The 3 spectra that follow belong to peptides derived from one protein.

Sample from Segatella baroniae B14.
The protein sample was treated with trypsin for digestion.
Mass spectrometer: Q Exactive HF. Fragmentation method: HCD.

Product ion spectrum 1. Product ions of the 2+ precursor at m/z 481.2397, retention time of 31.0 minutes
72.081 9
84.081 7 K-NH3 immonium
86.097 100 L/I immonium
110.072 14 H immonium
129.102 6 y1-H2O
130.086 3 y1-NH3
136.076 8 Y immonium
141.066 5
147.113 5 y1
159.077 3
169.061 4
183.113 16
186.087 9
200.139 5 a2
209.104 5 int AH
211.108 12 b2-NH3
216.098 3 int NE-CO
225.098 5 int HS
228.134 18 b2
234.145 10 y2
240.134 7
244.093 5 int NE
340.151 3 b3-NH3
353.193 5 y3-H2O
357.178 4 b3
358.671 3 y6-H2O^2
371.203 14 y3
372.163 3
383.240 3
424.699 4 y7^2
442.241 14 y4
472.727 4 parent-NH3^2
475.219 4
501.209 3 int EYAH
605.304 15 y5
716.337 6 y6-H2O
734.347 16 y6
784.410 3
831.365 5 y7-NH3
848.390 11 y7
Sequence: LNEYAHSK, probability 99%

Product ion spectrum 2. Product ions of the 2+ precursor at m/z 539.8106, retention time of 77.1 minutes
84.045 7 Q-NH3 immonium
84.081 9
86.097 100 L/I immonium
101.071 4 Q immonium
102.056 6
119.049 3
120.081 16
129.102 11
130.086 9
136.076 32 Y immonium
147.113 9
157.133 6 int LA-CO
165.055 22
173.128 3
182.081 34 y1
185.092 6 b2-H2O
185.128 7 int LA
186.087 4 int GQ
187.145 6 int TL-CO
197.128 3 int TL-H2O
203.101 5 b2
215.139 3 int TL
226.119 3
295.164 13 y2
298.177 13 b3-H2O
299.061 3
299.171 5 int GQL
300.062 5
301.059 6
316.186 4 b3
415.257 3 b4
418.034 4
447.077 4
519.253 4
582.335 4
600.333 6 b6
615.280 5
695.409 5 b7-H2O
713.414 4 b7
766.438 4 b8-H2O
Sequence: TTLVGQLALY, probability 99%

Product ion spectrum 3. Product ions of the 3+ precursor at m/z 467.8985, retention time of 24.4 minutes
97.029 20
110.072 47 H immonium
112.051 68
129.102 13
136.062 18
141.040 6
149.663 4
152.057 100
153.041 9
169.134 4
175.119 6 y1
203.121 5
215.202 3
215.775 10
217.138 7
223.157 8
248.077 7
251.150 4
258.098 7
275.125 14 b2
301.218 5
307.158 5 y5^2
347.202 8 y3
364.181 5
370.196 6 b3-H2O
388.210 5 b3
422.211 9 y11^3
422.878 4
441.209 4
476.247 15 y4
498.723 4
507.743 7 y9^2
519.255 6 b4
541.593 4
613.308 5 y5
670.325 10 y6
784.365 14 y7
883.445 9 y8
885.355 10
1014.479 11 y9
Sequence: HHIMVNGHEATR, probability 99%

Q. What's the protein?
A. Alpha-glucosidase (susB, D8DXY7).

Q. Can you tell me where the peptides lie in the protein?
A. LNEYAHSK (408-415), HHIMVNGHEATR (485-496), TTLVGQLALY (565-574).

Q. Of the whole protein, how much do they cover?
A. 30 of 710 residues covered (4%).